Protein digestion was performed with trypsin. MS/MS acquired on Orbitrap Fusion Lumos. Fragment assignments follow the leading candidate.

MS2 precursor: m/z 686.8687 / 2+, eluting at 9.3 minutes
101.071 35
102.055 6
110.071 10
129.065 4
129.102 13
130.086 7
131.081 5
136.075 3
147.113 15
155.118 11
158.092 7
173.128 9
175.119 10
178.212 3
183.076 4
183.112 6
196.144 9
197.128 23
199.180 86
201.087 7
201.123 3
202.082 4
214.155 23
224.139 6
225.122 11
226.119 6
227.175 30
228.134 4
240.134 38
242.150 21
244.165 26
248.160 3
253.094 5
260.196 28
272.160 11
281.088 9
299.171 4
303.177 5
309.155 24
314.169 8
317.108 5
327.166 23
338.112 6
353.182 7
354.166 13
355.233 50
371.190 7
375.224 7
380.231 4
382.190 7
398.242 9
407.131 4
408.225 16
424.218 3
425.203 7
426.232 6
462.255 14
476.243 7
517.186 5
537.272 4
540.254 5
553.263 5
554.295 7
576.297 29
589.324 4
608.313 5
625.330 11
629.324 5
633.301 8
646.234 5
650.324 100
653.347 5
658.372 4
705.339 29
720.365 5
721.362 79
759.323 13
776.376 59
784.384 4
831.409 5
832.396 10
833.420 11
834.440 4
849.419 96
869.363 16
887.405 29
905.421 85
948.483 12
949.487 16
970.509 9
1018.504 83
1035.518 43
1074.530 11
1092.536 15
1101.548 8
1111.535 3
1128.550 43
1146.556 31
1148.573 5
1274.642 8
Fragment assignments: 147.113 y1 +K | 260.196 y2 +L | 375.224 y3 +D | 462.255 y4 +S | 576.297 y5 +N | 705.339 y6 +E | 776.376 y7 +A | 905.421 y8 +E | 1018.504 y9 +I | 1146.556 y10 +Q | 227.175 b2 +LI | 355.233 b3 +Q | 129.102 y1-H2O | 130.086 y1-NH3 | 887.405 y8-H2O | 1128.550 y10-H2O | 199.180 a2 | 314.169 IEA internal | 317.108 NSD internal | 353.182 QIE-H2O internal | 371.190 QIE internal | 101.071 immonium Q | 102.055 immonium E
Peptide candidates:
  LIQIEAENSDLK (prob. 0.99)
Modified residues: none
Elemental formula: C59H101N15O22
Calculated mass: 1371.7246 Da
Precursor mass error: -1.2 ppm
Share of listed intensity explained: 42%
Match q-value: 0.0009
Order taken from the database: none